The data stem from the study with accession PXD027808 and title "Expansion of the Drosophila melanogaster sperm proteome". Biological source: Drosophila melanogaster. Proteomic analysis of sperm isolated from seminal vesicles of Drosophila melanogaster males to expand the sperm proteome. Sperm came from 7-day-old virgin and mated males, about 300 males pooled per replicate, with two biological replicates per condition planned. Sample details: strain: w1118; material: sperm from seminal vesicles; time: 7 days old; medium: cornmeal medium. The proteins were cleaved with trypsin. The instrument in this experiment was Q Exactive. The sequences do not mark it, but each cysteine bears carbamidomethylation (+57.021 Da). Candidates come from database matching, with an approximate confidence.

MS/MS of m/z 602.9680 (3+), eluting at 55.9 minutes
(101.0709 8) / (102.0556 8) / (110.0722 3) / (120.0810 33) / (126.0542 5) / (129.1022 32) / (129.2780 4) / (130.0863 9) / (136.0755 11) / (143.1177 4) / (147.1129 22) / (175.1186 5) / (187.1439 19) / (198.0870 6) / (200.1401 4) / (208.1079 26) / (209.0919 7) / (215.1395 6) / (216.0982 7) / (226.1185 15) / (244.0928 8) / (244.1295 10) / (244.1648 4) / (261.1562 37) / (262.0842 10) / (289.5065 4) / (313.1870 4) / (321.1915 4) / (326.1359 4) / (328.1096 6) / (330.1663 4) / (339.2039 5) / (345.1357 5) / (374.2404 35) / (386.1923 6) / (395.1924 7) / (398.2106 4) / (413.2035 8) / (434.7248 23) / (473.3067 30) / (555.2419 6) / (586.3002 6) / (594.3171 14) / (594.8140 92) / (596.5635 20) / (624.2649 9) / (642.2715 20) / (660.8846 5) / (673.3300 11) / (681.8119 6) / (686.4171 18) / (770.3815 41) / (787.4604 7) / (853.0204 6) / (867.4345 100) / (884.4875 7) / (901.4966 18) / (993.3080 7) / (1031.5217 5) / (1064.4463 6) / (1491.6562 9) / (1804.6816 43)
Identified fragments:
m/z 147.1129: y1 +K
m/z 261.1562: y2 +N
m/z 374.2404: y3 +L
m/z 473.3067: y4 +V
m/z 686.4171: y6 +NV
m/z 787.4604: y7 +T
m/z 901.4966: y8 +N
m/z 244.0928: b2 +QD
m/z 345.1357: b3 +T
m/z 129.1022: y1-H2O
m/z 130.0863: y1-NH3
m/z 244.1295: y2-NH3
m/z 884.4875: y8-NH3
m/z 1031.5217: y9-NH3
m/z 328.1096: b3-NH3
m/z 555.2419: b5-H2O
m/z 642.2715: b6-H2O
m/z 101.0709: a1
m/z 216.0982: a2
m/z 313.1870: int NVV
m/z 330.1663: int DTI
Proposed peptide: QDTIDSVM[+15.9949]NTNVVLNK (confidence 99%)
Chemical formula: C74H127N21O29S
Error: -0.4 ppm
Matched intensity: 33%
Bond coverage: 9 of 15
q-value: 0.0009
Protein's organism: Drosophila melanogaster
Residues whose order the peaks leave open: Q1-D2, I4-M8, N11-V12